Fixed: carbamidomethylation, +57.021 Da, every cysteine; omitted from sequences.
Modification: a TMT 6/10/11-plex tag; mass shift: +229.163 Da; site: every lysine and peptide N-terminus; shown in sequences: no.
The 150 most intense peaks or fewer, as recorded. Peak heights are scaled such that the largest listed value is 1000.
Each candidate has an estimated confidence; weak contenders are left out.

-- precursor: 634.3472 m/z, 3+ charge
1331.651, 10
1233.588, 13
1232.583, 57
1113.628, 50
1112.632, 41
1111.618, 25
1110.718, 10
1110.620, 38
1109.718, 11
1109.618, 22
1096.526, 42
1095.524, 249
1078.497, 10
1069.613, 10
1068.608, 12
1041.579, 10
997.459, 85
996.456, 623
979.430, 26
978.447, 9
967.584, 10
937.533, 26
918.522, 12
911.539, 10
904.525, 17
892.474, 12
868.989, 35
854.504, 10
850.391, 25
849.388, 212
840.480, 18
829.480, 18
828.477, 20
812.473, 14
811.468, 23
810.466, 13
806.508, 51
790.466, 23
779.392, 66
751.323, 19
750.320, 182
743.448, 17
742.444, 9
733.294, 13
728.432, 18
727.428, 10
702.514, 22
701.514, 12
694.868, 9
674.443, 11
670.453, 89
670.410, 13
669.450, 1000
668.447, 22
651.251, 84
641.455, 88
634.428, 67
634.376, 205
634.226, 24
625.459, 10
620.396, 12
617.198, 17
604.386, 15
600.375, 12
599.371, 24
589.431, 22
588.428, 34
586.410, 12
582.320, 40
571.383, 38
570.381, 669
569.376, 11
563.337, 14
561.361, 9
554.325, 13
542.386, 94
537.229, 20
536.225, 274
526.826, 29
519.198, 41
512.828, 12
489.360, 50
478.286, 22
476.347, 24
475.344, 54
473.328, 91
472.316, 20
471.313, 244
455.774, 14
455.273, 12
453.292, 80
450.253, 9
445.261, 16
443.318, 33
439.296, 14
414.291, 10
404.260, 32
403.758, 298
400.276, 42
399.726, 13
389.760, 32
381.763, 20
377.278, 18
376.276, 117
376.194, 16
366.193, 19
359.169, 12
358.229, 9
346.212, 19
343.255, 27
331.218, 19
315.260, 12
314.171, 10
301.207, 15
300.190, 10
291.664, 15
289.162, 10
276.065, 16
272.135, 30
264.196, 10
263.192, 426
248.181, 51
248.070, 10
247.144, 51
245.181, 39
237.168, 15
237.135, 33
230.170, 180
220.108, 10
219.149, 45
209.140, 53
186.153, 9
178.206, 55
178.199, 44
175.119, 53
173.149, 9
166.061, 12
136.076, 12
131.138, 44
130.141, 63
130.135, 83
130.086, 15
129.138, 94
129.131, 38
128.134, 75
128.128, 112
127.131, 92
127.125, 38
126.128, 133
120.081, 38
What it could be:
* LGAVVHVFVVDCSNR (99%)
Elemental formula: C81[13C]4H138N23[15N]O23S
Intensity explained: 71%
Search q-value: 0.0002
Protein match: 17-beta-hydroxysteroid dehydrogenase 13 (Hsd17b13, Q8VCR2)
Position in protein: 83-97
Neutral mass: 1900.020 Da
Annotated peaks: 120.08 = Imm-F; 126.13 = reporter; 127.13 = reporter; 127.13 = reporter; 128.13 = reporter; 128.13 = reporter; 129.13 = reporter; 129.14 = reporter; 130.14 = reporter; 130.14 = reporter; 131.14 = reporter; 175.12 = y1; 209.14 = internal-VH-CO; 219.15 = internal-VF-CO; 230.17 = whole tag; 237.14 = internal-VH; 247.14 = internal-VF; 248.07 = internal-CS; 272.14 = y2-NH3; 276.07 = internal-DC; 289.16 = y2; 314.17 = internal-VVD; 315.26 = a1; 343.26 = b1; 346.21 = internal-VFV; 359.17 = y3-NH3; 376.19 = y3; 400.28 = b2; 403.76 = b6++; 404.26 = b6++ M+1; 443.32 = a3; 453.29 = b7++; 471.31 = b3; 472.32 = b3 M+1; 519.20 = y4-NH3; 526.83 = b8++; 536.23 = y4; 537.23 = y4 M+1; 542.39 = a4; 570.38 = b4; 571.38 = b4 M+1; 641.46 = a5; 651.25 = y5; 669.45 = b5; 670.45 = b5 M+1; 733.29 = y6-NH3; 750.32 = y6; 751.32 = y6 M+1; 806.51 = b6; 849.39 = y7; 850.39 = y7 M+1; 978.45 = y8-H2O; 979.43 = y8-NH3; 996.46 = y8; 997.46 = y8 M+1; 1078.50 = y9-NH3; 1095.52 = y9; 1096.53 = y9 M+1; 1232.58 = y10; 1233.59 = y10 M+1; 1331.65 = y11
Probably co-isolated: AVAQAGTVGTLLIVK, 3+, precursor 633.74. Ions: 376.28 = y1; 475.34 = y2; 588.43 = y3; 599.37 = b4; 670.41 = b5; 701.51 = y4; 727.43 = b6; 828.48 = b7

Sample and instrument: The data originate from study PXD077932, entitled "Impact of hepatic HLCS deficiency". The sample derives from Mus musculus. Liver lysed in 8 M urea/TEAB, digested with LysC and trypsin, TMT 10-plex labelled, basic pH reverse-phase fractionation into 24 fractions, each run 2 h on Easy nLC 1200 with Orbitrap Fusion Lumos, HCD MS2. The sample: run type: fraction series; material: liver; genotype: Hlcs floxed; time: 24 h fasted; tmt mix: eGFP-injected control and iCre-injected Hlcs liver knockout; fraction: 24. Digestion protease: trypsin. The mass spectrometer used was Orbitrap Fusion Lumos, with HCD as the fragmentation method.